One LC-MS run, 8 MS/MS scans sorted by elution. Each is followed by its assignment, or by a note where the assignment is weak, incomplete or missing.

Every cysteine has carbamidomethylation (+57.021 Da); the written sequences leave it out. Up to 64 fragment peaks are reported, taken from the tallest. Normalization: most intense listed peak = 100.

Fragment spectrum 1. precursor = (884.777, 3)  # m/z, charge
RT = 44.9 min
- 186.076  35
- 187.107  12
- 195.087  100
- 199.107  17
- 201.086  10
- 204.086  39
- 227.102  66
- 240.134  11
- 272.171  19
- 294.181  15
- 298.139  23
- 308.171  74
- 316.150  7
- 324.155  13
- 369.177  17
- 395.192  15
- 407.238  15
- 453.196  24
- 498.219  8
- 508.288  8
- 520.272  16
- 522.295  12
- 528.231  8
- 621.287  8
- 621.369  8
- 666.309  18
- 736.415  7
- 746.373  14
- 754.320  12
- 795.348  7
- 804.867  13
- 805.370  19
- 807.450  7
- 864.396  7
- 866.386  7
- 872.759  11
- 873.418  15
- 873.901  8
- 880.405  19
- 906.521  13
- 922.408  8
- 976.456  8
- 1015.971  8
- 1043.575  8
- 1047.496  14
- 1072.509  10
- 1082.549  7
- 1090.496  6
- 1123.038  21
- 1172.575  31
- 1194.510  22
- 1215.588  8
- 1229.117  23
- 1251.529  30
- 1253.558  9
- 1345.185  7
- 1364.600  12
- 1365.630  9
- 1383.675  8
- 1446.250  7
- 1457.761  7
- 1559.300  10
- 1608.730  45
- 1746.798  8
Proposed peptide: GHLVTLWVHPFLGPGCPPNMYEK as its M+3 isotope (leaning, 65%); alternatively other (doubtful, 35%)
Annotated peaks:
- 186.076  35 [?]
- 187.107  12 [?]
- 195.087  100 [b2]
- 199.107  17 [?]
- 201.086  10 [?]
- 204.086  39 [?]
- 227.102  66 [?]
- 240.134  11 [?]
- 272.171  19 [?]
- 294.181  15 [?]
- 298.139  23 [?]
- 308.171  74 [b3]
- 316.150  7 [?]
- 324.155  13 [?]
- 369.177  17 [?]
- 395.192  15 [?]
- 407.238  15 [b4]
- 453.196  24 [?]
- 498.219  8 [?]
- 508.288  8 [b5]
- 520.272  16 [?]
- 522.295  12 [b9^2+]
- 528.231  8 [?]
- 621.287  8 [?]
- 621.369  8 [b6]
- 666.309  18 [?]
- 736.415  7 [?]
- 746.373  14 [?]
- 754.320  12 [?]
- 795.348  7 [y14-NH3^2+]
- 804.867  13 [?]
- 805.370  19 [?]
- 807.450  7 [b7]
- 864.396  7 [?]
- 866.386  7 [?]
- 872.759  11 [?]
- 873.418  15 [?]
- 873.901  8 [?]
- 880.405  19 [?]
- 906.521  13 [b8]
- 922.408  8 [?]
- 976.456  8 [?]
- 1015.971  8 [?]
- 1043.575  8 [b9]
- 1047.496  14 [?]
- 1072.509  10 [?]
- 1082.549  7 [?]
- 1090.496  6 [?]
- 1123.038  21 [?]
- 1172.575  31 [?]
- 1194.510  22 [?]
- 1215.588  8 [?]
- 1229.117  23 [?]
- 1251.529  30 [?]
- 1253.558  9 [?]
- 1345.185  7 [?]
- 1364.600  12 [?]
- 1365.630  9 [?]
- 1383.675  8 [?]
- 1446.250  7 [?]
- 1457.761  7 [?]
- 1559.300  10 [?]
- 1608.730  45 [?]
- 1746.798  8 [?]

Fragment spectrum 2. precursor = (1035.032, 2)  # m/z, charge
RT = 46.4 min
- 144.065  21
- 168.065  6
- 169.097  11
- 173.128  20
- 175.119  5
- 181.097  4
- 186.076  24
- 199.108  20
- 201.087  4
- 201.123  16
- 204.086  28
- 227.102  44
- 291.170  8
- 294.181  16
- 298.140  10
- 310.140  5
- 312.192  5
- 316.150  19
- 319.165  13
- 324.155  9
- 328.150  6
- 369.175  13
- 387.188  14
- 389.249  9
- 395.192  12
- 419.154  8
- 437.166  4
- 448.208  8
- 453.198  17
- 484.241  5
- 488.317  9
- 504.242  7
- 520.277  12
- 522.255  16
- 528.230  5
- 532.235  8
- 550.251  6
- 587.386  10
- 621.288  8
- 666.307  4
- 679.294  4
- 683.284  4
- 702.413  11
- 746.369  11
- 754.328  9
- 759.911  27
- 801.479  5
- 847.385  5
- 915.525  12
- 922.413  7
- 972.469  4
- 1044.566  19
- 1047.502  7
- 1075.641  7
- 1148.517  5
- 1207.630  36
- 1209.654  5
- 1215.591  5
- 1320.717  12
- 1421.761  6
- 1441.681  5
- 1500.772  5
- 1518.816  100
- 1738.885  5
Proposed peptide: SIEGYPTLYENVDVVTIR as its M+1 isotope (confident, 99%)
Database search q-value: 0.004
Annotated peaks:
- 144.065  21 [?]
- 168.065  6 [?]
- 169.097  11 [?]
- 173.128  20 [a2]
- 175.119  5 [y1]
- 181.097  4 [internal PT-H2O]
- 186.076  24 [?]
- 199.108  20 [internal PT]
- 201.087  4 [?]
- 201.123  16 [b2]
- 204.086  28 [?]
- 227.102  44 [?]
- 291.170  8 [?]
- 294.181  16 [internal PTL-H2O]
- 298.140  10 [?]
- 310.140  5 [?]
- 312.192  5 [internal PTL]
- 316.150  19 [?]
- 319.165  13 [?]
- 324.155  9 [?]
- 328.150  6 [?]
- 369.175  13 [b4-H2O]
- 387.188  14 [b4]
- 389.249  9 [y3]
- 395.192  12 [?]
- 419.154  8 [?]
- 437.166  4 [?]
- 448.208  8 [?]
- 453.198  17 [?]
- 484.241  5 [?]
- 488.317  9 [y4]
- 504.242  7 [?]
- 520.277  12 [?]
- 522.255  16 [a5]
- 528.230  5 [?]
- 532.235  8 [b5-H2O]
- 550.251  6 [b5]
- 587.386  10 [y5]
- 621.288  8 [?]
- 666.307  4 [?]
- 679.294  4 [?]
- 683.284  4 [?]
- 702.413  11 [y6]
- 746.369  11 [?]
- 754.328  9 [?]
- 759.911  27 [y13^2+]
- 801.479  5 [y7]
- 847.385  5 [?]
- 915.525  12 [y8]
- 922.413  7 [?]
- 972.469  4 [?]
- 1044.566  19 [y9]
- 1047.502  7 [?]
- 1075.641  7 [?]
- 1148.517  5 [?]
- 1207.630  36 [y10]
- 1209.654  5 [?]
- 1215.591  5 [?]
- 1320.717  12 [y11]
- 1421.761  6 [y12]
- 1441.681  5 [?]
- 1500.772  5 [?]
- 1518.816  100 [y13]
- 1738.885  5 [y15]

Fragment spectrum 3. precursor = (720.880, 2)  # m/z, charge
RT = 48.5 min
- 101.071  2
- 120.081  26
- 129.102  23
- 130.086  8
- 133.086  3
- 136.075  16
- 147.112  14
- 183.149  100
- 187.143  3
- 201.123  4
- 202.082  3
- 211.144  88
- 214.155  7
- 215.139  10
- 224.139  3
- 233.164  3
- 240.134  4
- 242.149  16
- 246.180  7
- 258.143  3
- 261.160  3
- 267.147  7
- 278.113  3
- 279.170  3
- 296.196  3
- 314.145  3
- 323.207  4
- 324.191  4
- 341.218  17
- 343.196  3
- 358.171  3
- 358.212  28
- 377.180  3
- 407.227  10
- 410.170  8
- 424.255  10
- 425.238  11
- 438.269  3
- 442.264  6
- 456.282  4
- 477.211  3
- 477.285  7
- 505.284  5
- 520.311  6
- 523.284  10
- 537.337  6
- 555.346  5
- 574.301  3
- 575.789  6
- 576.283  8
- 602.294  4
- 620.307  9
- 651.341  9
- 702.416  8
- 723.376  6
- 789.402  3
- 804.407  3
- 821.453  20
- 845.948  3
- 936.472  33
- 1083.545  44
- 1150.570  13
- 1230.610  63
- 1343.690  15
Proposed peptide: PLFFDVAQNYVK (confident, 99%)
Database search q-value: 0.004
Annotated peaks:
- 101.071  2 [imm(Q)]
- 120.081  26 [imm(F)]
- 129.102  23 [y1-H2O]
- 130.086  8 [y1-NH3]
- 133.086  3 [?]
- 136.075  16 [imm(Y)]
- 147.112  14 [y1]
- 183.149  100 [a2]
- 187.143  3 [?]
- 201.123  4 [?]
- 202.082  3 [?]
- 211.144  88 [b2]
- 214.155  7 [?]
- 215.139  10 [?]
- 224.139  3 [?]
- 233.164  3 [internal LF-CO]
- 240.134  4 [?]
- 242.149  16 [?]
- 246.180  7 [y2]
- 258.143  3 [?]
- 261.160  3 [internal LF]
- 267.147  7 [?]
- 278.113  3 [internal NY]
- 279.170  3 [?]
- 296.196  3 [?]
- 314.145  3 [internal AQN]
- 323.207  4 [?]
- 324.191  4 [?]
- 341.218  17 [?]
- 343.196  3 [?]
- 358.171  3 [?]
- 358.212  28 [b3]
- 377.180  3 [internal NYV]
- 407.227  10 [?]
- 410.170  8 [internal FFD]
- 424.255  10 [?]
- 425.238  11 [?]
- 438.269  3 [?]
- 442.264  6 [?]
- 456.282  4 [?]
- 477.211  3 [internal AQNY]
- 477.285  7 [a4]
- 505.284  5 [b4]
- 520.311  6 [?]
- 523.284  10 [y4]
- 537.337  6 [?]
- 555.346  5 [?]
- 574.301  3 [?]
- 575.789  6 [?]
- 576.283  8 [?]
- 602.294  4 [b5-H2O]
- 620.307  9 [b5]
- 651.341  9 [y5]
- 702.416  8 [?]
- 723.376  6 [?]
- 789.402  3 [?]
- 804.407  3 [?]
- 821.453  20 [y7]
- 845.948  3 [?]
- 936.472  33 [y8]
- 1083.545  44 [y9]
- 1150.570  13 [?]
- 1230.610  63 [y10]
- 1343.690  15 [y11]

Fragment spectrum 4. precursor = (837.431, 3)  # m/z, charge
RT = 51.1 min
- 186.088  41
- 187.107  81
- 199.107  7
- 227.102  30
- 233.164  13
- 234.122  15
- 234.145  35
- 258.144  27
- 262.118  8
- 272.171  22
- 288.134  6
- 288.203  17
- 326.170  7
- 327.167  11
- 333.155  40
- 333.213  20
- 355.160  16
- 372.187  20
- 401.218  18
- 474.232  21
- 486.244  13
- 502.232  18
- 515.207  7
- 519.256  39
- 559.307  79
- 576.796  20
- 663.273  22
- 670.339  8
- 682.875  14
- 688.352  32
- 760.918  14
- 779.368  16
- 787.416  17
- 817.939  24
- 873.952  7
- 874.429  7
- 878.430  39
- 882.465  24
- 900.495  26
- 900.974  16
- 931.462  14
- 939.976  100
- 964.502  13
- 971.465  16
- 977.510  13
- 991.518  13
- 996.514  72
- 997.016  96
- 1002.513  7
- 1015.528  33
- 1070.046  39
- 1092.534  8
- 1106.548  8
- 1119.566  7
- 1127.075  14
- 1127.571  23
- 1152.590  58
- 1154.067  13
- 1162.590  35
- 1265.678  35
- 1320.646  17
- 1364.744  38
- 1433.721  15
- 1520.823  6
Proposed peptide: unassigned

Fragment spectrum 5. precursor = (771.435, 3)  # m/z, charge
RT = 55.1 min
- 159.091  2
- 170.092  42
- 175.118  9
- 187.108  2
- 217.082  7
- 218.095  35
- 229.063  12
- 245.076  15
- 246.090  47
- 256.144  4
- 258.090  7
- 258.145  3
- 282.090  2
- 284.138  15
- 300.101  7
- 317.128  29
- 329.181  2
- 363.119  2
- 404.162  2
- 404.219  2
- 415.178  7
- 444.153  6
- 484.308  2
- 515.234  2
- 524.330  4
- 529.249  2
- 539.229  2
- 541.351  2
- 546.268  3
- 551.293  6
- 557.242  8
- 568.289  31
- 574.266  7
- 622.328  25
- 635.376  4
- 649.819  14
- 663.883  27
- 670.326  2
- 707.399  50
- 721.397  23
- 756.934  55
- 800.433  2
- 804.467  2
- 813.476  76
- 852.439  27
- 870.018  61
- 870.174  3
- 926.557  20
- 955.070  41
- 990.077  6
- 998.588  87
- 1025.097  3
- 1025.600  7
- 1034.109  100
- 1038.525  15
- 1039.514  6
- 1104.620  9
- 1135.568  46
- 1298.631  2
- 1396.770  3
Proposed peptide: no confident match

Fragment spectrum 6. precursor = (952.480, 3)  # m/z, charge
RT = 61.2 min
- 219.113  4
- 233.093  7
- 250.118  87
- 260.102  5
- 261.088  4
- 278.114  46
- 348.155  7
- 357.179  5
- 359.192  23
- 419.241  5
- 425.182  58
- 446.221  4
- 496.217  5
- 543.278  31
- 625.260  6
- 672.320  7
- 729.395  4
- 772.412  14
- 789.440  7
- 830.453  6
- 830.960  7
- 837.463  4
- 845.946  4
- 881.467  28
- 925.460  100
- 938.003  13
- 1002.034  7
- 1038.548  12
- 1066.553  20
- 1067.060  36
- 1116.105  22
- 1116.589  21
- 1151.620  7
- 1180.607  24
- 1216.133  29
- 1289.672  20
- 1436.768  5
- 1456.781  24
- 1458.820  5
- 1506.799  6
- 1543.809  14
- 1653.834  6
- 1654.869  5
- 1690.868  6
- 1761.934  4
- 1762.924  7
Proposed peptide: no confident match

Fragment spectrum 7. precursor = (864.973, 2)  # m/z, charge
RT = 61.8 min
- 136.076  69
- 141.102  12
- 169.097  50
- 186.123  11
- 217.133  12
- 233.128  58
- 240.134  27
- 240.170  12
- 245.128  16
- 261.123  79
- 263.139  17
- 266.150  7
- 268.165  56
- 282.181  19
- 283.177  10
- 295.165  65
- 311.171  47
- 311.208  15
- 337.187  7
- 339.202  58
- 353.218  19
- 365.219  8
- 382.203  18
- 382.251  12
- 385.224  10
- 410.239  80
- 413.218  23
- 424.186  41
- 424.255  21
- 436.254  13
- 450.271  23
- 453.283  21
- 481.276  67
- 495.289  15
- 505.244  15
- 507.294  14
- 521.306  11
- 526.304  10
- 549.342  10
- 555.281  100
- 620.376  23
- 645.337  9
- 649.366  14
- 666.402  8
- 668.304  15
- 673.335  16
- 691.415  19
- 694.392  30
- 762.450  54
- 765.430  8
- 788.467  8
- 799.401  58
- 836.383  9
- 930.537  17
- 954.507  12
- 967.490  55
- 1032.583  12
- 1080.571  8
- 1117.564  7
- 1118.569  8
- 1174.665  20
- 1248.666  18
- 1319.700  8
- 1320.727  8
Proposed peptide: AAPAVAPALPAPFPYYI (confident, 99%)
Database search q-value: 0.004
Annotated peaks:
- 136.076  69 [imm(Y)]
- 141.102  12 [internal AP-CO]
- 169.097  50 [internal AP]
- 186.123  11 [?]
- 217.133  12 [internal PF-CO]
- 233.128  58 [internal PY-CO]
- 240.134  27 [b3]
- 240.170  12 [?]
- 245.128  16 [internal PF]
- 261.123  79 [internal PY]
- 263.139  17 [?]
- 266.150  7 [internal PAP]
- 268.165  56 [internal PAV]
- 282.181  19 [internal PAL]
- 283.177  10 [a4]
- 295.165  65 [y2]
- 311.171  47 [b4]
- 311.208  15 [?]
- 337.187  7 [?]
- 339.202  58 [internal APAV]
- 353.218  19 [internal APAL]
- 365.219  8 [?]
- 382.203  18 [?]
- 382.251  12 [?]
- 385.224  10 [?]
- 410.239  80 [b5]
- 413.218  23 [internal PAPF]
- 424.186  41 [internal PYY]
- 424.255  21 [?]
- 436.254  13 [internal PAVAP]
- 450.271  23 [internal PALPA]
- 453.283  21 [a6]
- 481.276  67 [b6]
- 495.289  15 [?]
- 505.244  15 [internal PFPY]
- 507.294  14 [internal PAVAPA]
- 521.306  11 [?]
- 526.304  10 [?]
- 549.342  10 [?]
- 555.281  100 [y4]
- 620.376  23 [?]
- 645.337  9 [?]
- 649.366  14 [b8]
- 666.402  8 [?]
- 668.304  15 [internal PFPYY]
- 673.335  16 [internal PAPFPY]
- 691.415  19 [?]
- 694.392  30 [?]
- 762.450  54 [b9]
- 765.430  8 [?]
- 788.467  8 [?]
- 799.401  58 [y6]
- 836.383  9 [?]
- 930.537  17 [b11]
- 954.507  12 [?]
- 967.490  55 [y8]
- 1032.583  12 [?]
- 1080.571  8 [y9]
- 1117.564  7 [?]
- 1118.569  8 [?]
- 1174.665  20 [b13]
- 1248.666  18 [y11]
- 1319.700  8 [y12]
- 1320.727  8 [?]

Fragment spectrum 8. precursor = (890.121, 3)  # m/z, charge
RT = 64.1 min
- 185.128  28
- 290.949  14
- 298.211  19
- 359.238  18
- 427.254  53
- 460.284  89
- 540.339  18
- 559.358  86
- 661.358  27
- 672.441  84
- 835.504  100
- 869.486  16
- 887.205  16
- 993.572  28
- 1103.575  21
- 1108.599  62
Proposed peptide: ALLELPMTISDN[Deamidated]GGFDSAYLVTALR (fairly confident, 90%)
Annotated peaks:
- 185.128  28 [b2]
- 290.949  14 [?]
- 298.211  19 [b3]
- 359.238  18 [y3]
- 427.254  53 [b4]
- 460.284  89 [y4]
- 540.339  18 [b5]
- 559.358  86 [y5]
- 661.358  27 [?]
- 672.441  84 [y6]
- 835.504  100 [y7]
- 869.486  16 [b8]
- 887.205  16 [?]
- 993.572  28 [y9]
- 1103.575  21 [?]
- 1108.599  62 [y10]

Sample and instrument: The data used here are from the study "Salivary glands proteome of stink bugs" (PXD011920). Enzyme used for proteolysis: trypsin. The mass spectrometer used for acquisition was Q Exactive Plus.